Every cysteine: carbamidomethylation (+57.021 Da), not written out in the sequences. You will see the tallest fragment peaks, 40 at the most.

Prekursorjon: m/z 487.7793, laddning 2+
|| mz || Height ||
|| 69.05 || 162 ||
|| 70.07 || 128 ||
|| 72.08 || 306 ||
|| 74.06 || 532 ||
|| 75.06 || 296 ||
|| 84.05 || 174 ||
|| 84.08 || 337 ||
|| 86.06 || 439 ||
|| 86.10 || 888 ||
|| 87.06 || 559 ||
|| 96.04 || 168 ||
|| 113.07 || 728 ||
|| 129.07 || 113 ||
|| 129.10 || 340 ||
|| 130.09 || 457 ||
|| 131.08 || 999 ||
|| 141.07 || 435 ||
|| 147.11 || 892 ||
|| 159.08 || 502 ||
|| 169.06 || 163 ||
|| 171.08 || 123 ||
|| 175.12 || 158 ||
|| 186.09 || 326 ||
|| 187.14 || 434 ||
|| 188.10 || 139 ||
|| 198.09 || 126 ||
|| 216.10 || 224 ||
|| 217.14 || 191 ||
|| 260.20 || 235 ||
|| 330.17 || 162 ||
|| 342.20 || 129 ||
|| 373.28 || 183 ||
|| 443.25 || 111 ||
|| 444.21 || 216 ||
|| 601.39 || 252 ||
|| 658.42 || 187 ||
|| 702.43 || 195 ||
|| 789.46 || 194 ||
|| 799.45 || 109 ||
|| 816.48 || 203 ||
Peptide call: GTNTLDLIK (0.99)
Modifications: none | Precursor error: -0.4 ppm | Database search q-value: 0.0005 | From protein: 5-methyltetrahydropteroyltriglutamate--homocysteine S-methyltransferase (LOC547643, Q71EW8) | Protein positions: 271-279 | Organism: Glycine max | Measured neutral mass: 973.544 Da
Fragment assignments:
- 74.06: imm T
- 84.08: imm K-NH3
- 86.10: imm L/I
- 87.06: imm N
- 129.10: y1-H2O
- 130.09: y1-NH3
- 131.08: a2
- 141.07: b2-H2O
- 147.11: y1
- 159.08: b2
- 188.10: internal TN-CO
- 198.09: internal TN-H2O
- 216.10: internal TN
- 260.20: y2
- 330.17: internal TLD
- 342.20: internal LDL
- 373.28: y3
- 444.21: internal NTLD
- 601.39: y5
- 702.43: y6
- 799.45: y7-NH3
- 816.48: y7

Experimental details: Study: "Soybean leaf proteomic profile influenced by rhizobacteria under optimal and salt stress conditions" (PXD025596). The sample was obtained from Glycine max. Sample conditions: material: leaf; setting: growth chamber, vermiculite; time: 28 days after planting. The proteins underwent trypsin digestion. Instrument for these spectra: Q Exactive HF.